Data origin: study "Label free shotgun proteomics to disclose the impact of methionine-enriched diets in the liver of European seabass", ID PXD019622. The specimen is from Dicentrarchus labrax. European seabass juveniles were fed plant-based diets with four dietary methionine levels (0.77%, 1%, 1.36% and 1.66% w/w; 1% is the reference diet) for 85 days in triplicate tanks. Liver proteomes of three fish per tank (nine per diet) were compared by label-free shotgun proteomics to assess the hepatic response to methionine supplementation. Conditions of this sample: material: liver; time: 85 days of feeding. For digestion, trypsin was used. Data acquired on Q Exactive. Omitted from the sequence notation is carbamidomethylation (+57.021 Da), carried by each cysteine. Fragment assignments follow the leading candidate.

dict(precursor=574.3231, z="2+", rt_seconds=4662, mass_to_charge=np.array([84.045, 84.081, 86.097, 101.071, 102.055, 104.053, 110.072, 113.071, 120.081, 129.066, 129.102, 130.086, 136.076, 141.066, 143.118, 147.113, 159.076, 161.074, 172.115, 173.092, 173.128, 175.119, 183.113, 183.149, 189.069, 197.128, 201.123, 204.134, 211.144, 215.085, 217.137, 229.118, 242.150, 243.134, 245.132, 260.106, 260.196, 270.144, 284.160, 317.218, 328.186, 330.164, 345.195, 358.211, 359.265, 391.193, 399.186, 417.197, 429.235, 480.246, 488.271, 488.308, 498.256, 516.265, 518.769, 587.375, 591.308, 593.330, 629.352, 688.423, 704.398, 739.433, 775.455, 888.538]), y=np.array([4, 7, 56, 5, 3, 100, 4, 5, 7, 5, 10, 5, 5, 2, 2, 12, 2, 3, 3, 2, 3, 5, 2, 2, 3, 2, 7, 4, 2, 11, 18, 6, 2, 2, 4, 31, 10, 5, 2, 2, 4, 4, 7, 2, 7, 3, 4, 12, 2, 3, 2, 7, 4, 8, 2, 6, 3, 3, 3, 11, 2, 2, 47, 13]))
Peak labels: 147.113: y(1) +K, 260.196: y(2) +L, 359.265: y(3) +V, 488.308: y(4) +E, 587.375: y(5) +V, 688.423: y(6) +T, 775.455: y(7) +S, 888.538: y(8) +I, 129.066: b(2) +AG, 260.106: b(3) +M, 129.102: y(1)-H2O, 130.086: y(1)-NH3, 101.071: a(2), 161.074: internal GM-CO, 173.128: internal IS-CO, 183.113: internal IS-H2O, 189.069: internal GM, 201.123: internal IS, 217.137: internal MI-CO, 229.118: internal VE, 245.132: internal MI, 328.186: internal VEV, 330.164: internal TVE, 417.197: internal STVE, 429.235: internal TVEV, 84.045: immonium E-H2O, 84.081: immonium K-NH3, 86.097: immonium L/I, 102.055: immonium E, 104.053: immonium M
What it could be:
* AGMISTVEVLK, high
Share of listed intensity explained: 77%
Taxon: Dicentrarchus labrax
Precursor neutral mass: 1146.632 Da
Stretches of unproven order: A1-G2